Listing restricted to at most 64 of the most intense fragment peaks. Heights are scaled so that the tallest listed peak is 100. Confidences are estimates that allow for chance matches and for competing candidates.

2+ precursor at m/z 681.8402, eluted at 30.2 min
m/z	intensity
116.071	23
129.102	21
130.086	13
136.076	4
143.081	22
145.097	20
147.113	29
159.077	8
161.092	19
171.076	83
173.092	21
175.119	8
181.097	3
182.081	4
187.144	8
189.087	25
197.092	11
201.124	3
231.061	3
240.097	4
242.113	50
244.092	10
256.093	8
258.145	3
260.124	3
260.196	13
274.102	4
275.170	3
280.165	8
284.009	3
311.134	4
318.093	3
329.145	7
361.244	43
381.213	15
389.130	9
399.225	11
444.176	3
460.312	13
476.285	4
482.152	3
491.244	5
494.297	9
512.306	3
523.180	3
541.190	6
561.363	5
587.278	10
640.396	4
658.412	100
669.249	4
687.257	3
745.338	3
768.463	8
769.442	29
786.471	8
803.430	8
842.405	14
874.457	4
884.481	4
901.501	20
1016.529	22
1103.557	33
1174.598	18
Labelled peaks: y1 +K = 147.113, y2 +I = 260.196, y3 +T = 361.244, y4 +V = 460.312, y5 +T = 561.363, y6 +P = 658.412, y7 +Q = 786.471, y8 +N(deam) = 901.501, y9 +D = 1016.529, y10 +S = 1103.557, y11 +A = 1174.598, b2 +ST = 189.087, b3 +A = 260.124, y1-H2O = 129.102, y1-NH3 = 130.086, y6-H2O = 640.396, y7-H2O = 768.463, y7-NH3 = 769.442, b2-H2O = 171.076, b3-H2O = 242.113, b4-H2O = 329.145, b5-H2O = 444.176, b7-H2O = 687.257, a2 = 161.092, int(TA-CO) = 145.097, int(AS) = 159.077, int(TA) = 173.092, int(TV) = 201.124, int(DN(deam)) = 231.061, int(N(deam)Q) = 244.092, int(ASD-H2O) = 256.093, int(ASD) = 274.102, int(SDN(deam)) = 318.093, int(ASDN(deam)) = 389.130, int(PTVT) = 399.225, int(PTVTI) = 512.306
Match: STASDN(deam)QPTVTIK - 99%
Mods: deamidation on N6
Molecular formula: C56H95N15O24
Monoisotopic mass: 1361.6674 Da
Mass error: -1.2 ppm
Intensity explained: 77%
Bonds covered: 11 of 12
Protein: Endoplasmic reticulum chaperone BiP (HSPA5, P11021)
Species: Homo sapiens
Neutral mass: 1361.666 Da
Residues the ladder does not order: S1-T2

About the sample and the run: Organism: Homo sapiens. Peptides were fragmented with HCD.